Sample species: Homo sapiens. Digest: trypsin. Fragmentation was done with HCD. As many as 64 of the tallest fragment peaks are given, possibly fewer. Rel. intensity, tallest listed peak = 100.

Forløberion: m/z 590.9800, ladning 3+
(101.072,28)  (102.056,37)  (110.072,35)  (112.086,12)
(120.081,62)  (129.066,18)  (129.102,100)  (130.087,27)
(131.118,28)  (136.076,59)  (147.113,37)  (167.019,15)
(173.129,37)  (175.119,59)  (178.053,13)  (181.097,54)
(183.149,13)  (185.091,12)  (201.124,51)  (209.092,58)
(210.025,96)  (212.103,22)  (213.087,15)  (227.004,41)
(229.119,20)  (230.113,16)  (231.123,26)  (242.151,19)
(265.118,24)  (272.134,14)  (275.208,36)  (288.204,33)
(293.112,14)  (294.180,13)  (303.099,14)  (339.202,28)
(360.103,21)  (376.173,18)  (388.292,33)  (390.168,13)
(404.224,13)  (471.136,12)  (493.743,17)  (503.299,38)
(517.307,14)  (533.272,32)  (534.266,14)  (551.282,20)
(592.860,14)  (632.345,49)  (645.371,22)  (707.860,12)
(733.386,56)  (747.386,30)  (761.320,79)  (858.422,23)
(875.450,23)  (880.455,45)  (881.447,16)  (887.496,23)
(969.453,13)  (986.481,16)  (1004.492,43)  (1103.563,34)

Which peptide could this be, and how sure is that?
EPIQTVVEQDEDIKK (confidence 90%)

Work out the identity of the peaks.
* 101.07 = Imm-Q
* 102.06 = a1+
* 129.10 = y1-H2O+
* 130.09 = y1-NH3+
* 147.11 = y1+
* 209.09 = b2-H2O+
* 275.21 = y2+
* 339.20 = internal PIQ
* 360.10 = internal DED
* 388.29 = y3+
* 493.74 = y8-H2O++
* 551.28 = b5-H2O+
* 707.86 = y12-NH3++
* 747.39 = y6+
* 858.42 = y7-NH3+
* 875.45 = y7+
* 986.48 = y8-H2O+
* 1004.49 = y8+
* 1103.56 = y9+

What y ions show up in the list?
y1, y2, y3, y6, y7, y8 and y9.